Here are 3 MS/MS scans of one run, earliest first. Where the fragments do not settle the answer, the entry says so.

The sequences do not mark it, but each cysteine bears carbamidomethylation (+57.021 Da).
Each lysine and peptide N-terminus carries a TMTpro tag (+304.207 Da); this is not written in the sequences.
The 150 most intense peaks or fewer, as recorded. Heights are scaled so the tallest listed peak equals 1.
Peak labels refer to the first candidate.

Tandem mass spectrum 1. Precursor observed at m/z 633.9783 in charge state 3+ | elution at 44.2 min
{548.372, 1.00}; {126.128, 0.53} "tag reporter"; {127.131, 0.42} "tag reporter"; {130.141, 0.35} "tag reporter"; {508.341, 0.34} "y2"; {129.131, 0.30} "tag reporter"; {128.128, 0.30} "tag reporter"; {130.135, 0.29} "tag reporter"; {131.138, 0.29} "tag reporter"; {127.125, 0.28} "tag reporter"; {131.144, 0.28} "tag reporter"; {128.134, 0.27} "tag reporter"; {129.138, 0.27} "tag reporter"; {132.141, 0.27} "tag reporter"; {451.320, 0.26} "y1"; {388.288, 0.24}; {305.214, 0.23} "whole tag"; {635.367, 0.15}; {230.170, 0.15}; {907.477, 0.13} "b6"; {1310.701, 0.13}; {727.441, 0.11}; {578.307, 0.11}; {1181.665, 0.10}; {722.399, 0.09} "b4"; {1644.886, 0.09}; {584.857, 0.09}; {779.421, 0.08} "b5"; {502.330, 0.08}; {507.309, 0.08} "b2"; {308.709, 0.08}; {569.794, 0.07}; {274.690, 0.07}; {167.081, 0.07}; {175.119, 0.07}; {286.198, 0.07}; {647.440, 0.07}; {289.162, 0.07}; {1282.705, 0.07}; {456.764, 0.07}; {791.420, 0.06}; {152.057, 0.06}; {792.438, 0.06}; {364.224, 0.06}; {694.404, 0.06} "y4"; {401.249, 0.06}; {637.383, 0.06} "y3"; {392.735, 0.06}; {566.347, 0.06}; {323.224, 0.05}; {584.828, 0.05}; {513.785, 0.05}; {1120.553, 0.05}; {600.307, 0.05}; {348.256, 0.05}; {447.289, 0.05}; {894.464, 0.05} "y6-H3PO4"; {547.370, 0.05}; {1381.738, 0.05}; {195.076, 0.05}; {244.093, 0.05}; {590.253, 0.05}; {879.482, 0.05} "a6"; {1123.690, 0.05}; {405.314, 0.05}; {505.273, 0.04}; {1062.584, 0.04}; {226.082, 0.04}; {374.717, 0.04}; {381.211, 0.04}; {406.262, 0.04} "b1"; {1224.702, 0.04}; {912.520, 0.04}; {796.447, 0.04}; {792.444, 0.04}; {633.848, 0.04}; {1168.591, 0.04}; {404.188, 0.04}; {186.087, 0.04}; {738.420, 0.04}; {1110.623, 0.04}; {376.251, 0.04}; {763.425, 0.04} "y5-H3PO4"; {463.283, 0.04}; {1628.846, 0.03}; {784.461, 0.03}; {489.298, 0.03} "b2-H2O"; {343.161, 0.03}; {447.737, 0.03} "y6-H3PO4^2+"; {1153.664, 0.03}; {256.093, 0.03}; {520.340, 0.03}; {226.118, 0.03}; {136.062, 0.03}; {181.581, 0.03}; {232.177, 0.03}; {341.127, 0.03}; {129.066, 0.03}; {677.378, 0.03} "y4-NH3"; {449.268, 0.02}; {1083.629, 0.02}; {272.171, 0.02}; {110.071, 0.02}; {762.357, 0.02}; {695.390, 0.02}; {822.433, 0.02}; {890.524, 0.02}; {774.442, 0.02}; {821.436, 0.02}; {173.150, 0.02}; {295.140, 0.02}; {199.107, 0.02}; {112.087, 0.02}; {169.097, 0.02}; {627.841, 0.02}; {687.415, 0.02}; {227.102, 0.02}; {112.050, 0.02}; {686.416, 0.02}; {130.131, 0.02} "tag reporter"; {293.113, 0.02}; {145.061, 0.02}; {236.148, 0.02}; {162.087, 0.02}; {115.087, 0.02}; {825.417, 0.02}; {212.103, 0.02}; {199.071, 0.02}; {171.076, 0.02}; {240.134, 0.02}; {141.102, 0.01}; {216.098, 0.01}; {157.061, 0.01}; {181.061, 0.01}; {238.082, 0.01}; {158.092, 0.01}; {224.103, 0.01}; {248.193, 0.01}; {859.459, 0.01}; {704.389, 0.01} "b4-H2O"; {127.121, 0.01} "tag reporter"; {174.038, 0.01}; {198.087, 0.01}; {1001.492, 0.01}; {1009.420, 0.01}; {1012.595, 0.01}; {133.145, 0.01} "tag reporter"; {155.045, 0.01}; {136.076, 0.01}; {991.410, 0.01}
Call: TTQSGQMS[+79.9663]GEGK isolated at M+1
Estimated confidence: near certain
Calculated monoisotopic mass: 1897.9102 Da
Intensity explained: 48%
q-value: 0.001
Organism: Mus musculus
Order not shown by the fragments: Q3-S4, M7-S8

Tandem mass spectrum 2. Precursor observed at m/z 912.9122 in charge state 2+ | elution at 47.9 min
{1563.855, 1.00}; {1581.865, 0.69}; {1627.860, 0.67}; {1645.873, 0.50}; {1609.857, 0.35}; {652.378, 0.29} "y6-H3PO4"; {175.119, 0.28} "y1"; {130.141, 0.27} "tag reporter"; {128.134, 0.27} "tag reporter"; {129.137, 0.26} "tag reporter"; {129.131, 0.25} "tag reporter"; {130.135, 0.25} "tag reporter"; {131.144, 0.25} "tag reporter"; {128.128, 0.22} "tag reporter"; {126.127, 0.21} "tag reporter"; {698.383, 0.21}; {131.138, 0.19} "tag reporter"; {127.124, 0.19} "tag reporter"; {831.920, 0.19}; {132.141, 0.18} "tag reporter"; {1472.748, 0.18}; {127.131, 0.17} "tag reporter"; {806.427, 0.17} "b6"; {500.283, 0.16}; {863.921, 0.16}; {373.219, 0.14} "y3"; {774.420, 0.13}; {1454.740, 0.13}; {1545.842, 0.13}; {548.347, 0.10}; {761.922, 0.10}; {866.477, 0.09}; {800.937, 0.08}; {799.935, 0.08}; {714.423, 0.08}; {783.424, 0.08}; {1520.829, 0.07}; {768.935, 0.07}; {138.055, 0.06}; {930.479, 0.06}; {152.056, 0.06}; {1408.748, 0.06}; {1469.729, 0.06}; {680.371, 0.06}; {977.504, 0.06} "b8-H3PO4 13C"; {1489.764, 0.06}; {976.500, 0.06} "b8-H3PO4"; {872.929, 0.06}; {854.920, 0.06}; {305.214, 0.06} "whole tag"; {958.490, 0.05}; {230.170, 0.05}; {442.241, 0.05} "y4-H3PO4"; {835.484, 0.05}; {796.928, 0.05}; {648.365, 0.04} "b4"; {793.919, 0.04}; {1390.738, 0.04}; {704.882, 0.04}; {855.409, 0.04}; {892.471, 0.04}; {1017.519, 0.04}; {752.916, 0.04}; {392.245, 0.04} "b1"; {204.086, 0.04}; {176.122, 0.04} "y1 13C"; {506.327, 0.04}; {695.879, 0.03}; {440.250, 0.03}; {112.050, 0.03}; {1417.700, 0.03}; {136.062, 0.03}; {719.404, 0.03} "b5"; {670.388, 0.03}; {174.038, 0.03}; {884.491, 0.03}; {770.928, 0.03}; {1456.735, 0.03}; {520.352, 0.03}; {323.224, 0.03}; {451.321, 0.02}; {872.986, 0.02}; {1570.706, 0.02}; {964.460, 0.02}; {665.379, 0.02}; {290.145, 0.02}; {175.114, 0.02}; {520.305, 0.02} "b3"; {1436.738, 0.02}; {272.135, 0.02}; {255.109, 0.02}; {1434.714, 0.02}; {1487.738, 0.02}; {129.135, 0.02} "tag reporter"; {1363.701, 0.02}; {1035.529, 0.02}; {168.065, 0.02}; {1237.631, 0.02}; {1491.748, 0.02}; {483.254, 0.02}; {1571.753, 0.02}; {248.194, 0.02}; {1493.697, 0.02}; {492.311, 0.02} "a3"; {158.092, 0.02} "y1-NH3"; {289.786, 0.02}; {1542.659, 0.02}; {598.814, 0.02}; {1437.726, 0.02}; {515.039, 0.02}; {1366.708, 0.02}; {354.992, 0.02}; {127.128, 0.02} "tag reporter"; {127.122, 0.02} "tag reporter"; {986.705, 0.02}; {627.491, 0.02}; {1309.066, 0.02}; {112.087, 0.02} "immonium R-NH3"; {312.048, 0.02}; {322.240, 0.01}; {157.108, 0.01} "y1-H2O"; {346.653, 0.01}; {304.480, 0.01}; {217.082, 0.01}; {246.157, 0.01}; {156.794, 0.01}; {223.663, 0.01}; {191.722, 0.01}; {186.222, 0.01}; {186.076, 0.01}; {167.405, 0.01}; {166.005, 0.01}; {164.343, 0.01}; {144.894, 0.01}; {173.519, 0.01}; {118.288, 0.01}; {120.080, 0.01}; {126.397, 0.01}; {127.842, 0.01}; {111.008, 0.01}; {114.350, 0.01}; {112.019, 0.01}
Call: SGAQASST[+79.9663]PLS[+79.9663]PTR isolated at M+1
Estimated confidence: toss-up
Next best: SGAQASS[+79.9663]TPLS[+79.9663]PTR isolated at M+1 (long shot)

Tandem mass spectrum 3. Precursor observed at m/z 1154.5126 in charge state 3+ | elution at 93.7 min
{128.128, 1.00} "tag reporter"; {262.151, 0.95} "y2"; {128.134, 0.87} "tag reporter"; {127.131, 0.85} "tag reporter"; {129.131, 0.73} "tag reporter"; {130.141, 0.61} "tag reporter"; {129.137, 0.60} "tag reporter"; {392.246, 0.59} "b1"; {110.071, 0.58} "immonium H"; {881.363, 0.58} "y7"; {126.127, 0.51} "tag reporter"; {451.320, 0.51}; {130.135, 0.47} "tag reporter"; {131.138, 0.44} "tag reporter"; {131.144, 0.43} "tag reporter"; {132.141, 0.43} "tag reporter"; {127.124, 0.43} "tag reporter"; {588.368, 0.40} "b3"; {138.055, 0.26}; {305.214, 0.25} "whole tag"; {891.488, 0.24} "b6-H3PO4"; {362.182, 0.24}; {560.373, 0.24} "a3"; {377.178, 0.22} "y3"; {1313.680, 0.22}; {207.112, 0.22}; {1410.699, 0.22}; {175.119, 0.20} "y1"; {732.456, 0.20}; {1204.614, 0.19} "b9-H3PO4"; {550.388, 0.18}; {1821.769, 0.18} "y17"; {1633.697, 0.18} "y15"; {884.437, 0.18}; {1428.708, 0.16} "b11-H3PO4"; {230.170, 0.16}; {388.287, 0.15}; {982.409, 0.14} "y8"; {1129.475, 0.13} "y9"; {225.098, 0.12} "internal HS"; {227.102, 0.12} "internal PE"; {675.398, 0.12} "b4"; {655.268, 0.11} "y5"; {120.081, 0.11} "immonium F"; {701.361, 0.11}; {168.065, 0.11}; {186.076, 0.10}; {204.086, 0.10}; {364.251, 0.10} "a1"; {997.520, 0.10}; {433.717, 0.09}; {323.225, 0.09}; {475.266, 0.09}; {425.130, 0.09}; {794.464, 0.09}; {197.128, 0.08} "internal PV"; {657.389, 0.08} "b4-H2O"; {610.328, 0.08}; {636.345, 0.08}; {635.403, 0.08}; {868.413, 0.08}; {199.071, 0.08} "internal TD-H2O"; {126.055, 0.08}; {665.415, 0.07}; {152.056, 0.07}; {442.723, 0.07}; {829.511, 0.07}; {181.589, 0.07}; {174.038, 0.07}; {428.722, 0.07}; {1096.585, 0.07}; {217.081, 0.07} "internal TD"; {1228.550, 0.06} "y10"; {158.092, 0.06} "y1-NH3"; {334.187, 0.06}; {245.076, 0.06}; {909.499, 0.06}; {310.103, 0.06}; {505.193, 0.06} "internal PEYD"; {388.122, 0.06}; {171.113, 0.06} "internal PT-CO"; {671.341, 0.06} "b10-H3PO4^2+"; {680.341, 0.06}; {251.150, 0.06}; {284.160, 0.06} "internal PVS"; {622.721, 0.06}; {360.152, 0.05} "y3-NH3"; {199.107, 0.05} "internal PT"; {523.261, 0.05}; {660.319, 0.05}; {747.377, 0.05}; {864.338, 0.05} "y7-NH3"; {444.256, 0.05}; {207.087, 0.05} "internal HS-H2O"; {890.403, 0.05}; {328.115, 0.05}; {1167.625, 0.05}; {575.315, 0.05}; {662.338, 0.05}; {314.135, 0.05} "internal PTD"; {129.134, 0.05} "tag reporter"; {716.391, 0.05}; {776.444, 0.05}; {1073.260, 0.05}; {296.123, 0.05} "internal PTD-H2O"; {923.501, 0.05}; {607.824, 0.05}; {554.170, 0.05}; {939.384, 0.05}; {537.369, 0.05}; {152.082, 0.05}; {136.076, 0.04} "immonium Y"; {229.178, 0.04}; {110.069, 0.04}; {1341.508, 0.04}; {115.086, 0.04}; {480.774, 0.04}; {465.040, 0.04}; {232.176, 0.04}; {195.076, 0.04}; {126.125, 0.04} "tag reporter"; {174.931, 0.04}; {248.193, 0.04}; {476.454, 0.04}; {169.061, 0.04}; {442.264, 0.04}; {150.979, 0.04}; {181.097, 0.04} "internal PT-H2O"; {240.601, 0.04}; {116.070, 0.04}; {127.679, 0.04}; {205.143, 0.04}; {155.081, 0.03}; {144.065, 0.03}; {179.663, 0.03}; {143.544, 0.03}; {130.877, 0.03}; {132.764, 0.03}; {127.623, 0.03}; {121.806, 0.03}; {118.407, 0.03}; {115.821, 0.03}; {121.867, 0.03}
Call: SPVSFS[+79.9663]PTDHSLSTSSGSSVFTPEYDDSR isolated at M+1
Estimated confidence: toss-up
Next best: SPVSFSPT[+79.9663]DHSLSTSSGSSVFTPEYDDSR isolated at M+1 (long shot)
Organism: Mus musculus

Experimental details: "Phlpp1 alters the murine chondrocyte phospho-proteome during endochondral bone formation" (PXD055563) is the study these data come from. The origin of the sample is Mus musculus. Protease for the digest: trypsin. Data acquired on Orbitrap Fusion Lumos.